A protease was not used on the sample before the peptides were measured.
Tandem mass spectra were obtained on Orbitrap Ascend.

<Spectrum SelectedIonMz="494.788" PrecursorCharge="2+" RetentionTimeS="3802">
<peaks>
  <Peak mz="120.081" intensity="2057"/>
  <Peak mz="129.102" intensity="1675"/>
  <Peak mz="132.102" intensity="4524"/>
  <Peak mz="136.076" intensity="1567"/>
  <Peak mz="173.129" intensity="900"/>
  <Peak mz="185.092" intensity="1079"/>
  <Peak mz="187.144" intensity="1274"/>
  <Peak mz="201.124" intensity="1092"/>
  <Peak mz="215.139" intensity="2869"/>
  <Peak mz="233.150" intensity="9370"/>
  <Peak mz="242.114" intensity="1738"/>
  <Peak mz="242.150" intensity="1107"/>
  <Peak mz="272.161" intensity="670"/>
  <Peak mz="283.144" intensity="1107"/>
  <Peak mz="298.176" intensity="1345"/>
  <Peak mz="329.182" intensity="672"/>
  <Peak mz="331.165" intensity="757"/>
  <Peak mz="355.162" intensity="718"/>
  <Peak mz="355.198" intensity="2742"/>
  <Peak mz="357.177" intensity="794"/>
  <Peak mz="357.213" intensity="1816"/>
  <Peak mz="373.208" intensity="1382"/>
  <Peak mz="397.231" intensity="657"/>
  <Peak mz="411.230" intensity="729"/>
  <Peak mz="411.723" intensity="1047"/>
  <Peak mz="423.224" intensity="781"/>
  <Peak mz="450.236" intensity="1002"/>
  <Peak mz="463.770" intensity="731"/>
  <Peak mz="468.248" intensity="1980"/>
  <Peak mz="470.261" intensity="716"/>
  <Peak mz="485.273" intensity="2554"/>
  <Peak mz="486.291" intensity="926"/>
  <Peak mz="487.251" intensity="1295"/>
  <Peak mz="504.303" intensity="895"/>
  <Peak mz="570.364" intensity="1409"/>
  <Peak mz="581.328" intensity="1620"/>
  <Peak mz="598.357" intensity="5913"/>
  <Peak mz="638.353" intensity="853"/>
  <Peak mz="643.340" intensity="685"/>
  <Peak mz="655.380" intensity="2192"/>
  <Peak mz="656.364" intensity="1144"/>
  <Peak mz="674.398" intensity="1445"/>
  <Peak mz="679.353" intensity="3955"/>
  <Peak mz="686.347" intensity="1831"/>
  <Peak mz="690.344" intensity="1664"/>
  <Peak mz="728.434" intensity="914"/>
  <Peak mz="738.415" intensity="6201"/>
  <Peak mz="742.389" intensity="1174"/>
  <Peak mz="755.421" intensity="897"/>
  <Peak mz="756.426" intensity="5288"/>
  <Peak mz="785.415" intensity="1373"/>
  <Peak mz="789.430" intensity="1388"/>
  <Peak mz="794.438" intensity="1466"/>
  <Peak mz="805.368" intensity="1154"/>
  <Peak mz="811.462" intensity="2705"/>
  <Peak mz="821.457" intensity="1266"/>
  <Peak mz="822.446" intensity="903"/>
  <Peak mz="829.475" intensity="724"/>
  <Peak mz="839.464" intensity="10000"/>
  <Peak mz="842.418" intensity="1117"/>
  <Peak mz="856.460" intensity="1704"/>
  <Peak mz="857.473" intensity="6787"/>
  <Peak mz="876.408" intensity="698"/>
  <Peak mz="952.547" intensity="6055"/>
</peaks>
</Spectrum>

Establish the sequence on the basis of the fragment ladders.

The precursor sits at m/z 494.788 with charge 2+, so the neutral mass is 987.561 Da.

From the C-terminus, the y series, with water plus one proton (19.018) as its origin:
y1 132.102: +113.084 = L/I
y2 233.150: +101.048 = T
y 504.303: +271.153 = a gap that this step does not resolve
Last y -> MH+ (whole peptide): 484.27 = a gap that this step does not resolve

Reading the b ions from the N-terminus, with a proton (1.007) as the start:
b 357.213: +356.206 = a gap that this step does not resolve
b 485.273: +128.060 = Q
b 598.357: +113.084 = L/I
b 655.380: +57.023 = G
b 756.426: +101.046 = T
b 857.473: +101.047 = T
Remaining mass between the last b ion and MH+ - H2O: 113.09 = L/I

So far the sequence reads (356.206 Da)QLGTTL, with masses in place of the unread parts. Leu and Ile weigh the same, so both are written L.

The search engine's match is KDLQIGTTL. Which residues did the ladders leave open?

KDL accounts for the 356.206 gap (calc. 356.206).
The whole peptide comes to 987.560 Da, against 987.561 measured.

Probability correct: 0.99
Labelled peaks: {"132.102": "y1", "233.150": "y2", "504.303": "y5", "357.213": "b3", "485.273": "b4", "598.357": "b5", "655.380": "b6", "756.426": "b7", "857.473": "b8", "215.139": "y2-H2O", "373.208": "y4-H2O", "486.291": "y5-H2O", "468.248": "b4-NH3", "581.328": "b5-NH3", "638.353": "b6-NH3", "738.415": "b7-H2O", "839.464": "b8-H2O", "570.364": "a5", "728.434": "a7", "829.475": "a8", "242.150": "int LQ", "272.161": "int IGT", "357.177": "int DLQ", "470.261": "int DLQI"}